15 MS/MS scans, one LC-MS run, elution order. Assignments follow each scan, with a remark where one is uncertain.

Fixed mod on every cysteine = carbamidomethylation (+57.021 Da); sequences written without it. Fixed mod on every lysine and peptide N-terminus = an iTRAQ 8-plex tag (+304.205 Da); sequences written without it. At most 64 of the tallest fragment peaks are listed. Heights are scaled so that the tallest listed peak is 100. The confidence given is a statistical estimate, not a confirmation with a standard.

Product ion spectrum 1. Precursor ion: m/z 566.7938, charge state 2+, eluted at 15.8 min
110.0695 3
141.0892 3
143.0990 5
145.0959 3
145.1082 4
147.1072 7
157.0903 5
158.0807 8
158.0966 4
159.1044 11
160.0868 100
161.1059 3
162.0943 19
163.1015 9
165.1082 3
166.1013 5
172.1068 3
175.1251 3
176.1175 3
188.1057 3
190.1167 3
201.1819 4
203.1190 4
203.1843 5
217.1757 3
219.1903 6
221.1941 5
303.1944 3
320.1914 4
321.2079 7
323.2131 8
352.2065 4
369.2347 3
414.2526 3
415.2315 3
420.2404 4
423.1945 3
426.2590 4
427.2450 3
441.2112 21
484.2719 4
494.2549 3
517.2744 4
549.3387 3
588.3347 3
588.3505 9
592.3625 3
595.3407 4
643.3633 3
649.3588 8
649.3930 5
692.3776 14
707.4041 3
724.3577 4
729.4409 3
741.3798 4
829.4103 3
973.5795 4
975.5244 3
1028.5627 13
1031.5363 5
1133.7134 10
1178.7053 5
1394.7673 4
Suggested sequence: not identified

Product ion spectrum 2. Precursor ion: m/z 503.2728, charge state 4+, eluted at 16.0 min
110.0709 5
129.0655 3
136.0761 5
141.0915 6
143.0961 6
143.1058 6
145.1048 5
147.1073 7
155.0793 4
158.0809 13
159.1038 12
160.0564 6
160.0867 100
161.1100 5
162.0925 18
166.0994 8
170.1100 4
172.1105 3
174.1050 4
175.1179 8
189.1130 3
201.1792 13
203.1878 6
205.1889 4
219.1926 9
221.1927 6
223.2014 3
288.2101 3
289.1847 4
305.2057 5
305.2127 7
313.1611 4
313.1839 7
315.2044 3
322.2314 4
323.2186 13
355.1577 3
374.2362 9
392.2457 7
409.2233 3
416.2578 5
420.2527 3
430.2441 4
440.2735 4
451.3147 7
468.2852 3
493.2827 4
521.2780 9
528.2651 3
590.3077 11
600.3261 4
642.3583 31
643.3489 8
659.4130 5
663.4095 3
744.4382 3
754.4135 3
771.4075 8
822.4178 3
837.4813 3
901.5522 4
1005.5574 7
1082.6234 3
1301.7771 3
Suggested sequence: unassigned

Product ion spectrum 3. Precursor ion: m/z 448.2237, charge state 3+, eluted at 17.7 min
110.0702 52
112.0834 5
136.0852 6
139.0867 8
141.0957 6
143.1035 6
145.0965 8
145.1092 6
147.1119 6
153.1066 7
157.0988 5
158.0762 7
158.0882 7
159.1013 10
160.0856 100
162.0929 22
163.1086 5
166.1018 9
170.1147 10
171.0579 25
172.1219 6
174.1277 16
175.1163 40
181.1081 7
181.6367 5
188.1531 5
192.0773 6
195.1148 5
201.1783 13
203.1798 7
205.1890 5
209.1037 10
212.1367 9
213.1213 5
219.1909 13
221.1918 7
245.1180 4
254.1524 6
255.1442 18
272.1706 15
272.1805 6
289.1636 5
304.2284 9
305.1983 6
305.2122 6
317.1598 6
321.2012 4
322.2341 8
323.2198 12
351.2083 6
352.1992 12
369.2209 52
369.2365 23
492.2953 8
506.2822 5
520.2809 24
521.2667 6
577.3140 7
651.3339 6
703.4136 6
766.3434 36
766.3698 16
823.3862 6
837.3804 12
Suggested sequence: none found

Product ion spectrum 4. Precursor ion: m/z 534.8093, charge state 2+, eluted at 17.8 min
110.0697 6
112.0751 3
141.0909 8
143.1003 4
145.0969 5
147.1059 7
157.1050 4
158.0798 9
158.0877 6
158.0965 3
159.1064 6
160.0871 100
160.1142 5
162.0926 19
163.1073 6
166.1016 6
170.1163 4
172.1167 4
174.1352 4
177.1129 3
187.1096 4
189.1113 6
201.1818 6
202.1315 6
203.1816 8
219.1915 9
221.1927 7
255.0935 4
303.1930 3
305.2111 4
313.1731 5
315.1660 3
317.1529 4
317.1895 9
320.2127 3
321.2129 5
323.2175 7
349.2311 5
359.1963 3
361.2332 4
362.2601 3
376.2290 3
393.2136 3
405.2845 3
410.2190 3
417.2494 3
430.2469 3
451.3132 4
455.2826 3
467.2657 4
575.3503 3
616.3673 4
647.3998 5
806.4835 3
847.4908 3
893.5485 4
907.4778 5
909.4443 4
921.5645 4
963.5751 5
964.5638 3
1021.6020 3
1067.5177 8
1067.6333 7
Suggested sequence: no peptide assigned

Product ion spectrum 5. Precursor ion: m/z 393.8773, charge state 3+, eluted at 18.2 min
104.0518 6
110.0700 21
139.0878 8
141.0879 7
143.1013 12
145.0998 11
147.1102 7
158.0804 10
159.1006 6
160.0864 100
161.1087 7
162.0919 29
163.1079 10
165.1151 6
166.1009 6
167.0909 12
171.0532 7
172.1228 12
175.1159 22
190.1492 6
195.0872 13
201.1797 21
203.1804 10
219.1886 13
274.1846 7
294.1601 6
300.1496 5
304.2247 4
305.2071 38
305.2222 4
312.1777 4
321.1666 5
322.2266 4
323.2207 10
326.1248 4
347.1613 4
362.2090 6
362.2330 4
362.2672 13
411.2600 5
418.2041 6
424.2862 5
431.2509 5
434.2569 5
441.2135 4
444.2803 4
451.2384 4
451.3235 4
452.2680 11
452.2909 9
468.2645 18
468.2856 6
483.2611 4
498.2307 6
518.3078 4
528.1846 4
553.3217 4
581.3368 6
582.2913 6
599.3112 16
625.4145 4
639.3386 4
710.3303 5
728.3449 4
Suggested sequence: FEMGHVR, good, 85% / something else, speculative, 15%
Share of listed intensity explained: 18%
Backbone bonds with an ion: 5 of 6
Labelled peaks:
M immonium	104.0518
H immonium	110.0700
y1	175.1159
y2	274.1846
a1	424.2862
y4-NH3	451.2384
y4	468.2645
a2	553.3217
y5	599.3112
y6-H2O	710.3303
y6	728.3449

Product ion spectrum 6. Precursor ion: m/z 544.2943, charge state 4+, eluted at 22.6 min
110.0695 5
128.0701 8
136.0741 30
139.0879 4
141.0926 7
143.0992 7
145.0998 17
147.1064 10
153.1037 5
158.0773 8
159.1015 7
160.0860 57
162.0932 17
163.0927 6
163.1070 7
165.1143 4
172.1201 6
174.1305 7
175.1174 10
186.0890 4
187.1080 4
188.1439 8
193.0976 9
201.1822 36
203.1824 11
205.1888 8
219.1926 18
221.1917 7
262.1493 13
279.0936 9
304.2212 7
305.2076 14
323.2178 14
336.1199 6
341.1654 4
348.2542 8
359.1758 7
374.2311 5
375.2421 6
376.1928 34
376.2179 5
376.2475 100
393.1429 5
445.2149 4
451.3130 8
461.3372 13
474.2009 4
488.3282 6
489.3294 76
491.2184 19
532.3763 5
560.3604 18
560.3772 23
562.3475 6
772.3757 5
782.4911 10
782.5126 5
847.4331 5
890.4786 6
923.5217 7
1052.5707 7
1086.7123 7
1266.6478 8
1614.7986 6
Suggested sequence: no peptide assigned

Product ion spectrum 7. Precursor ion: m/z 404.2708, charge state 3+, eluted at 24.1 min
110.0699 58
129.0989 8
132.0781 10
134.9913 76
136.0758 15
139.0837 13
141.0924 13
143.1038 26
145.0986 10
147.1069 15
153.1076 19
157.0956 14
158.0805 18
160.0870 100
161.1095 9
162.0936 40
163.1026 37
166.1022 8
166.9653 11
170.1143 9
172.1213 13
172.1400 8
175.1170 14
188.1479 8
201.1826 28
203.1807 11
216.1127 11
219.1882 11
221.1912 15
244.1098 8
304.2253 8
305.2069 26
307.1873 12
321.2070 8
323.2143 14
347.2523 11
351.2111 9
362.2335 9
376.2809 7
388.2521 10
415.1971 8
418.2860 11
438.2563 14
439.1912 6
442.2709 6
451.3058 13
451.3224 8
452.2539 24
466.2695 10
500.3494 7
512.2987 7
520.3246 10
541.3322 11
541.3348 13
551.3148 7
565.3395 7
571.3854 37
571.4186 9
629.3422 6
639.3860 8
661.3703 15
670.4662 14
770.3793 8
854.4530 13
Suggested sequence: HLRVLLR, speculative, 25% / something else, fair, 75%
Labelled peaks:
H immonium	110.0699
y1	175.1170
b1	442.2709
y4	500.3494

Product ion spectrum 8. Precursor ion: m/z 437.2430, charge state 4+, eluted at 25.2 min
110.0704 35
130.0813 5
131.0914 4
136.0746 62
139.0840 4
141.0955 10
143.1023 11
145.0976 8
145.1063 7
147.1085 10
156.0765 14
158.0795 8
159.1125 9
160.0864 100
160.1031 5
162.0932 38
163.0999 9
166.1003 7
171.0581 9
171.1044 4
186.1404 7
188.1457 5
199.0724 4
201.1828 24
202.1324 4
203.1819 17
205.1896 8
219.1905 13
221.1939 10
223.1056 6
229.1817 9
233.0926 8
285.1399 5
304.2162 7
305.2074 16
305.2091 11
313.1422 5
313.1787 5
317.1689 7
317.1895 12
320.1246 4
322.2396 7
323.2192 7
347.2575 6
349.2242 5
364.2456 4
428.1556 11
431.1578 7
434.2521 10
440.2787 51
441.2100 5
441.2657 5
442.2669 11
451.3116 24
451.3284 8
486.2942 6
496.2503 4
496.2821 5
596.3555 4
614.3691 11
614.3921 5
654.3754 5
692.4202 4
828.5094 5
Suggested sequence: unassigned

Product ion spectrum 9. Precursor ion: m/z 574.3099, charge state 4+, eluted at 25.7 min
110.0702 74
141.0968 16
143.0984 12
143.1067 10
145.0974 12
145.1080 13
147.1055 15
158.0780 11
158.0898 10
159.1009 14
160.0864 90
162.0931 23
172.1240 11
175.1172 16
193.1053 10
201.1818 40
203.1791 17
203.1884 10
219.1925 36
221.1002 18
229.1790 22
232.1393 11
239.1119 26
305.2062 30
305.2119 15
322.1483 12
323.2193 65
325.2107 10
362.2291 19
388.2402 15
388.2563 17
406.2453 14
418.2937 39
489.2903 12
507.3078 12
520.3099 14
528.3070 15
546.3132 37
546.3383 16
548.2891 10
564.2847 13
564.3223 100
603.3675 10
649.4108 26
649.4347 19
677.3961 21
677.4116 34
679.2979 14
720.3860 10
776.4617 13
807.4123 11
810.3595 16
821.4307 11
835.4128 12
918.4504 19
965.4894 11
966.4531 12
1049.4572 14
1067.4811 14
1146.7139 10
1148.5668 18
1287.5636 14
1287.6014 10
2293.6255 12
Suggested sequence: unidentified

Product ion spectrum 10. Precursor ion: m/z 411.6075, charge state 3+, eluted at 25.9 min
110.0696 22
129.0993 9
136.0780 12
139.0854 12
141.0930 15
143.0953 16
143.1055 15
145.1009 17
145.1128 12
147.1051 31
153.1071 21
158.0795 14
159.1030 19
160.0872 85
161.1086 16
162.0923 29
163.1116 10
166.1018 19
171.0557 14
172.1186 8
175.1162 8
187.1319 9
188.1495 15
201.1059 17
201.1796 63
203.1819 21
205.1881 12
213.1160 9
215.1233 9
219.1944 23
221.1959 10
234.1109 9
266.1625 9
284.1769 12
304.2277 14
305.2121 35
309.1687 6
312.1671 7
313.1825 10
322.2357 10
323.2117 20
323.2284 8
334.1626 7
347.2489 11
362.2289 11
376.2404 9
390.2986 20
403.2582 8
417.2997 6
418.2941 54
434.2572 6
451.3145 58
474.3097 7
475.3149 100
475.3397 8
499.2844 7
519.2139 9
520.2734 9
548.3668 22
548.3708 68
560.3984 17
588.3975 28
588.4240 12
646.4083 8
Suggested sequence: not identified

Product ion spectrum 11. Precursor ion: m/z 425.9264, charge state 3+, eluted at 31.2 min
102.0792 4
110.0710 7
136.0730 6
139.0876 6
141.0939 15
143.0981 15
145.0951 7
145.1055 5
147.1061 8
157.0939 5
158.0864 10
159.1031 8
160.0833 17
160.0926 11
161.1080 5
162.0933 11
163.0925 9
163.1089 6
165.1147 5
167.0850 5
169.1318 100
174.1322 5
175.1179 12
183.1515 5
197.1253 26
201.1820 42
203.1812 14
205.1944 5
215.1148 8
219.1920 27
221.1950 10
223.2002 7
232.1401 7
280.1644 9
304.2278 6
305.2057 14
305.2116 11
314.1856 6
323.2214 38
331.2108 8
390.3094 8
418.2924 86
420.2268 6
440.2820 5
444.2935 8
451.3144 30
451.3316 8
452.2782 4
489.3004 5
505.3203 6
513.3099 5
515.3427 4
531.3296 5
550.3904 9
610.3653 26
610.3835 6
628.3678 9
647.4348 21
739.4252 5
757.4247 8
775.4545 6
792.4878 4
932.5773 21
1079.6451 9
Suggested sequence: no confident match

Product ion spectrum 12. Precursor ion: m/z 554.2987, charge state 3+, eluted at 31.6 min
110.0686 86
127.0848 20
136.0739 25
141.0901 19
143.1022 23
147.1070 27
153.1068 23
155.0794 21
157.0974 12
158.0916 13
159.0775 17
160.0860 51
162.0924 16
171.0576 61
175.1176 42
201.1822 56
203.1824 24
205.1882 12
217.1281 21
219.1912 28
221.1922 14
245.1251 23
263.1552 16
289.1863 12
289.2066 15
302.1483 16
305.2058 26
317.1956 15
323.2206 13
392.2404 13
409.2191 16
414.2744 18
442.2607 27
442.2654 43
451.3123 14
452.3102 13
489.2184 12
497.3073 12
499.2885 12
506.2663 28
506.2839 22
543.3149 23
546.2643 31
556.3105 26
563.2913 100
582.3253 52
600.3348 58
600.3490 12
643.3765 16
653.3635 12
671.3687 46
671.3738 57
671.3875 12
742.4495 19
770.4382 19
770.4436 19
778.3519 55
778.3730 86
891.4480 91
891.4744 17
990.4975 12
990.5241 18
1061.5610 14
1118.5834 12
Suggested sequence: no peptide assigned

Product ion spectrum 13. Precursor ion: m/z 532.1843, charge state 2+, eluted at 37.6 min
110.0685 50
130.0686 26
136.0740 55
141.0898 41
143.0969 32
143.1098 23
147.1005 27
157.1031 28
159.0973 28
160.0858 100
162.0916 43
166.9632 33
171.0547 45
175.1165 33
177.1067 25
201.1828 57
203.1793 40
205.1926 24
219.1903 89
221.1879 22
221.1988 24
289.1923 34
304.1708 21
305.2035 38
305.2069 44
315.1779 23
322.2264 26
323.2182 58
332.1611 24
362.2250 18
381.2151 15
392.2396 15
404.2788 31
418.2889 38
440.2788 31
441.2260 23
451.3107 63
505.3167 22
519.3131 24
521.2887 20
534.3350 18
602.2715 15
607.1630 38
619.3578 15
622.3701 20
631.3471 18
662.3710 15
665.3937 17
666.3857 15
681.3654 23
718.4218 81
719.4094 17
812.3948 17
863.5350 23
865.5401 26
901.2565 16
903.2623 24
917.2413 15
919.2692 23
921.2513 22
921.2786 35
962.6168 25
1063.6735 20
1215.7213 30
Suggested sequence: not identified

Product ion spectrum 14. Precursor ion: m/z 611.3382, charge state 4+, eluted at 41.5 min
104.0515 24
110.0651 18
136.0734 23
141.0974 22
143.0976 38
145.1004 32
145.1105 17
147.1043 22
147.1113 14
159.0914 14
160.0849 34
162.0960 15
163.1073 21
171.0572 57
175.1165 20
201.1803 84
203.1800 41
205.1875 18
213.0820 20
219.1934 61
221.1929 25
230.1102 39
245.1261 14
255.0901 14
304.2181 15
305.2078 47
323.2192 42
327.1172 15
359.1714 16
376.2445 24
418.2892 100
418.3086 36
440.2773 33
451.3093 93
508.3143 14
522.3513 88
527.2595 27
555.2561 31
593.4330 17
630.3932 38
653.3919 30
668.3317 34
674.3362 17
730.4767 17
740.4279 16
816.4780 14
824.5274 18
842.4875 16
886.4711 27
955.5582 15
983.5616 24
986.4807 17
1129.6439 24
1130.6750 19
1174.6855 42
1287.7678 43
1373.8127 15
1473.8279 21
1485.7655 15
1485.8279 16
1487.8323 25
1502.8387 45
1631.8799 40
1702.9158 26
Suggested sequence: unidentified

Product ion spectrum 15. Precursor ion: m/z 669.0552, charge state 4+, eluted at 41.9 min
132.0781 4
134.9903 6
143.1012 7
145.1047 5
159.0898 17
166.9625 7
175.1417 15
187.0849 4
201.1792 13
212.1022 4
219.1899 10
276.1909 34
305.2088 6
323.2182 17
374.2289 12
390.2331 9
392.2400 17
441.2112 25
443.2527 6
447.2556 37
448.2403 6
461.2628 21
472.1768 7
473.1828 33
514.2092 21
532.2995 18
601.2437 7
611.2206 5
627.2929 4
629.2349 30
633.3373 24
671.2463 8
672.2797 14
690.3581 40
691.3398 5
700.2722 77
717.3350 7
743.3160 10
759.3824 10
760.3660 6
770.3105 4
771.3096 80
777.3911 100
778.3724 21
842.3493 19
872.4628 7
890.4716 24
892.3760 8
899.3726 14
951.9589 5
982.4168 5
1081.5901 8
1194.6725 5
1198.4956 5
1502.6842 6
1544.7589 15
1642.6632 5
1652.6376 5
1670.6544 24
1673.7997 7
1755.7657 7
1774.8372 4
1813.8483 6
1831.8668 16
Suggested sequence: unknown

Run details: The sample originates from Mus musculus. An isogenic pair of normal and Ras-transformed NIH-3T3 mouse fibroblasts was used to test how three chemically different Hsp90 inhibitors (geldanamycin, PU-H71, pochoxime A) change the proteome, and whether transformed cells are more sensitive. Cells were treated at IC25 doses or with DMSO for 24 h, and the eight conditions were multiplexed with iTRAQ 8-plex in three biological experiments, each fractionated before LC-MS/MS. Recorded for this sample: material: cultured fibroblast cells; time: 24 h treatment; medium: DMEM with 10% fetal bovine serum; mixed in run: normal NIH-3T3 and Ras-transformed NIH-3T3 cells treated with vehicle (DMSO), geldanamycin, PU-H71 or pochoxime A. Protein cleavage by trypsin. Measured on TripleTOF 5600.